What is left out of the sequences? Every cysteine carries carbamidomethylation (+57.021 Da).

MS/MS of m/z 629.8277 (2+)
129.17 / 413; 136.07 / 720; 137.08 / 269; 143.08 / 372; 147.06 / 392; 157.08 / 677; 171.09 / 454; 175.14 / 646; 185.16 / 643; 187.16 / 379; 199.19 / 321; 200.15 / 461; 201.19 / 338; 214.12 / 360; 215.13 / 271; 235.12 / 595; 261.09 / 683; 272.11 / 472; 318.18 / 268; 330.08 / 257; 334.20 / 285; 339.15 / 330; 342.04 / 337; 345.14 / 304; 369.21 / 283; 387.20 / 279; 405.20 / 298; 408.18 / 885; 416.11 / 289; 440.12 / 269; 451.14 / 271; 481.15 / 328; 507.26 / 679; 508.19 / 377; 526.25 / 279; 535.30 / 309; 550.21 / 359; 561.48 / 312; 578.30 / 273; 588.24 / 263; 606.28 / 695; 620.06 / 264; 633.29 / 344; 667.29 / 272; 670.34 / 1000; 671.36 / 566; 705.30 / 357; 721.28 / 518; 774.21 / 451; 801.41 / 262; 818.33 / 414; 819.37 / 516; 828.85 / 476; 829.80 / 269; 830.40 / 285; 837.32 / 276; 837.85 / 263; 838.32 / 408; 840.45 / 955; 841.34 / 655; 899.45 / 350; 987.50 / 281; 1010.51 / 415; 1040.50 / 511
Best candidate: IASM[Oxidation]GIYVFNK
Probability: 99%
Other possibilities: none close
Modifications: oxidation on M4 | Formula: C58H91N13O16S | Calculated mass: 1257.6427 Da | Mass error: -1.5 ppm | Explained intensity: 32% | Cleavages seen: 8 of 10 | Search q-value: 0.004 | From protein: Glucose-1-phosphate adenylyltransferase (Tery_4395, Q10WJ1) | Organism: Trichodesmium erythraeum | Observed mass: 1257.641 Da | Peptide ends: one end was not made by the enzyme
Interpreted peaks:
| m/z | ion |
|---|---|
| 136.07 | Imm-Y |
| 147.06 | y1 |
| 157.08 | a2 |
| 185.16 | b2 |
| 261.09 | y2 |
| 272.11 | b3 |
| 408.18 | y3 |
| 507.26 | y4 |
| 670.34 | y5 |
| 671.36 | y5 iso1 |
| 840.45 | y7 |
| 841.34 | y7 iso1 |
| 987.50 | y8 |

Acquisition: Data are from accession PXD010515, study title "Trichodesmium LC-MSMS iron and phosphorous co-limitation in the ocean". Sample source (organism): Trichodesmium erythraeum IMS101. Recorded for this sample: strain: IMS101. The digesting enzyme was trypsin. What were the spectra measured on? Orbitrap Fusion. Fragments were measured at unit resolution, so match them within 0.5 m/z.